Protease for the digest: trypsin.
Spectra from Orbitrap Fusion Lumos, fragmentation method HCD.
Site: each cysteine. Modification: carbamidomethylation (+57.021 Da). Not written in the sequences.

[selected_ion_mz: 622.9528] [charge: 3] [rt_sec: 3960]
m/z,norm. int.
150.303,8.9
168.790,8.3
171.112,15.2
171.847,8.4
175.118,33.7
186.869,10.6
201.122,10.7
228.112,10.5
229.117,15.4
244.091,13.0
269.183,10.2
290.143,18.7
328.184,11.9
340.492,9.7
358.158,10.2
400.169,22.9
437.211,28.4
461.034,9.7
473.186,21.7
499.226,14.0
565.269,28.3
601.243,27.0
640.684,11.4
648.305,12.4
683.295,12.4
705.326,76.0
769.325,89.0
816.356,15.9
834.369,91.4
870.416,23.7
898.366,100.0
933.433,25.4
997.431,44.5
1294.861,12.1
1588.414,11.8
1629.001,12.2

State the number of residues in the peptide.
Length: 16 residues.

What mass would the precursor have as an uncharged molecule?
Computed: 1865.837 Da. Method: (m/z − 1.00728) × 3.

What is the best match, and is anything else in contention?
GLQDELDVVEGM(ox)QFDR
Match probability: 99%

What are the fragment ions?
b2 at 171.11; y1 at 175.12; LD-CO internal at 201.12; LD internal at 229.12; QD internal at 244.09; y2 at 290.14; LDV internal at 328.18; DEL internal at 358.16; y3 at 437.21; DELD internal at 473.19; y8++ at 499.23; y4 at 565.27; y5-CH4SO at 648.31; y6-CH4SO at 705.33; y6 at 769.33; y7-CH4SO at 834.37; b8 at 870.42; y7 at 898.37; y8-CH4SO at 933.43; y8 at 997.43

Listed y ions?
y1, y2, y3, y4, y6, y7 and y8.

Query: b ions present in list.
b2 and b8.

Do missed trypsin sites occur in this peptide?
No site was missed.

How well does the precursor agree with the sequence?
Against the calculated m/z of 622.9561, the error is -5.3 ppm.